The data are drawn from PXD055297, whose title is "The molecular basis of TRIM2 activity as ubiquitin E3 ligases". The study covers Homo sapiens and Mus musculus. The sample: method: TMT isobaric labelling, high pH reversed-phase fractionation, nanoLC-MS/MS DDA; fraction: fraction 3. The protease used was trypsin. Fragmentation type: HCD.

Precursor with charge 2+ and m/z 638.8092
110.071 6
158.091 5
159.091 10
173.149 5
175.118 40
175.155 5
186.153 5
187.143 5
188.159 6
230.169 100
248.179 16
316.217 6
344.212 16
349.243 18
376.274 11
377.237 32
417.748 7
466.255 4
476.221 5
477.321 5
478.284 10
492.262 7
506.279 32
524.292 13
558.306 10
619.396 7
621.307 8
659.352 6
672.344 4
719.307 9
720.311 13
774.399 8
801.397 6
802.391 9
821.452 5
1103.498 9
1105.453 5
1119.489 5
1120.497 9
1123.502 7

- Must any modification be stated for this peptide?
  Yes, as follows: a TMT 6/10/11-plex tag on the N-terminus.

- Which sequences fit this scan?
  [TMT6plex]-NVDNEWDR [very high]

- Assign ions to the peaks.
  175.118 = y1; 476.221 = y3; 719.307 = y5; 344.212 = b1; 558.306 = b3; 672.344 = b4; 801.397 = b5; 158.091 = y1-NH3; 316.217 = a1; 159.091 = imm. W; 230.169 = intact tag

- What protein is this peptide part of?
  YLP motif-containing protein 1 (Ylpm1, D3YWX2, Mus musculus), residues 1298 to 1305.

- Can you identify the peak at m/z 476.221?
  The signal at m/z 476.221 is annotated y3: the last 3 residues (WDR), charge 1+.